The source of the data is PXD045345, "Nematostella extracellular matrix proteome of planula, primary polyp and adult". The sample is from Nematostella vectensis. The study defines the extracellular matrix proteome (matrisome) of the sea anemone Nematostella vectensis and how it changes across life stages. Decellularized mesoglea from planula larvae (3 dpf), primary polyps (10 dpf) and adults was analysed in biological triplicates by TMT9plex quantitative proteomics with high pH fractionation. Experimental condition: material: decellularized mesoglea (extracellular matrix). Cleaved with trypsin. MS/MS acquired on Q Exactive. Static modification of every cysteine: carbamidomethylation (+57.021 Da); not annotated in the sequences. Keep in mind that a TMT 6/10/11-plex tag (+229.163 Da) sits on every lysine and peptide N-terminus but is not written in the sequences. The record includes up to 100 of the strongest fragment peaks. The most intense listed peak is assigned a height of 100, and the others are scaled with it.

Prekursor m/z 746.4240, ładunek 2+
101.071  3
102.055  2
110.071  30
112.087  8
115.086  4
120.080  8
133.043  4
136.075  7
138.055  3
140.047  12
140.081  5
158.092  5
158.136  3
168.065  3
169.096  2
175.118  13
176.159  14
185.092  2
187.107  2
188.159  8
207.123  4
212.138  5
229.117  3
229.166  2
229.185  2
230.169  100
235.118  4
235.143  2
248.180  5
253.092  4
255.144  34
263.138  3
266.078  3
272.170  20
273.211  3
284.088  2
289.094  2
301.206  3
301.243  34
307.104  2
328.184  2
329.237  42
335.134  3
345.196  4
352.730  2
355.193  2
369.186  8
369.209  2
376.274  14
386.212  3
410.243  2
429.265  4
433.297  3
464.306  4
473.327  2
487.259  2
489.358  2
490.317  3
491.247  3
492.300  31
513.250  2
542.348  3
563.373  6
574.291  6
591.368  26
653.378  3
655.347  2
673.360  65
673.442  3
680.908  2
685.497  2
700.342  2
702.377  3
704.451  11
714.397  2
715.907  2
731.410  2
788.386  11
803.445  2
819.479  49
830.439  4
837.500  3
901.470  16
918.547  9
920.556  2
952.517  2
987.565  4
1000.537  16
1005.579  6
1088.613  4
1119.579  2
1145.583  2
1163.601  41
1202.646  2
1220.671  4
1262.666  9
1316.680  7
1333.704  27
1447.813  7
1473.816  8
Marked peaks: 175.118 [y1 +R], 272.170 [y2 +P], 386.212 [y3 +N], 487.259 [y4 +T], 574.291 [y5 +S], 673.360 [y6 +V], 788.386 [y7 +D], 901.470 [y8 +I], 1000.537 [y9 +V], 1163.601 [y10 +Y], 329.237 [b1 +V], 492.300 [b2 +Y], 591.368 [b3 +V], 704.451 [b4 +I], 819.479 [b5 +D], 918.547 [b6 +V], 1005.579 [b7 +S], 1220.671 [b9 +TN], 158.092 [y1-NH3], 255.144 [y2-NH3], 369.186 [y3-NH3], 655.347 [y6-H2O], 1145.583 [y10-H2O], 987.565 [b7-H2O], 1088.613 [b8-H2O], 1202.646 [b9-H2O], 301.243 [a1], 464.306 [a2], 563.373 [a3], 169.096 [internal VS-H2O], 187.107 [internal VS], 229.117 [internal ID], 235.143 [internal YV-CO], 263.138 [internal YV], 328.184 [internal VID], 491.247 [internal YVID], 112.087 [immonium R-NH3], 136.075 [immonium Y], 230.169 [cleaved tag]
Rank 1: VYVIDVSTNPR 0.99
Modified residues: only the fixed ones | Calculated monoisotopic mass: 1490.8296 Da | Precursor mass error: +2.6 ppm | Bonds covered: 10 of 10 | Source protein: Methanethiol oxidase (NEMVEDRAFT_v1g105540, A7S5L3) | Observed mass: 1490.833 Da